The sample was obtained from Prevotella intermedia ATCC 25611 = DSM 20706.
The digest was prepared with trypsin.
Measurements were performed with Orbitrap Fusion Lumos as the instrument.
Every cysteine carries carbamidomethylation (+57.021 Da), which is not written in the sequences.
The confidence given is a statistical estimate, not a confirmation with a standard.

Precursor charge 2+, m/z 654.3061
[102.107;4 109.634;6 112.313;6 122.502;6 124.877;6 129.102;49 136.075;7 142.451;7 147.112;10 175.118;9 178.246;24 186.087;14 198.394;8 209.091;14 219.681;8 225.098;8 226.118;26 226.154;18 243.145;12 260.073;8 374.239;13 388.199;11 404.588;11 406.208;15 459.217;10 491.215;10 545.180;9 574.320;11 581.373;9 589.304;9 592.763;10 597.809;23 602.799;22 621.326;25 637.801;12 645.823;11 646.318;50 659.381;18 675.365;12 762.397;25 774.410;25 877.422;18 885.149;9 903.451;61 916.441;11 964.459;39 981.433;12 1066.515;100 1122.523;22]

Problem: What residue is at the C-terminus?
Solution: It is lysine (K).

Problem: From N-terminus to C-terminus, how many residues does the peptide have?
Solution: The peptide is 14 residues long.

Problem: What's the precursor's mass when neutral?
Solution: M = (m/z − 1.00728) × 2 = 1306.598 Da.

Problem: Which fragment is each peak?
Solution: 147.112 y1 +K, 374.239 y4 +GGI, 574.320 y6 +AE, 675.365 y7 +T, 762.397 y8 +S, 877.422 y9 +D, 964.459 y10 +S, 1122.523 y12 +GT, 186.087 b2 +AN, 129.102 y1-H2O, 225.098 b3-H2O

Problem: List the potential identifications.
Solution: ANGTSDSTAEGGIK
Conf.: 0.99
Alternatives: none close
Probably co-isolated: NKYEDEINKR (2+, m/z 654.83): 175.118 y1, 243.145 b2, 406.208 b3, 659.381 y5, 774.410 y6, 903.451 y7, 1066.515 y8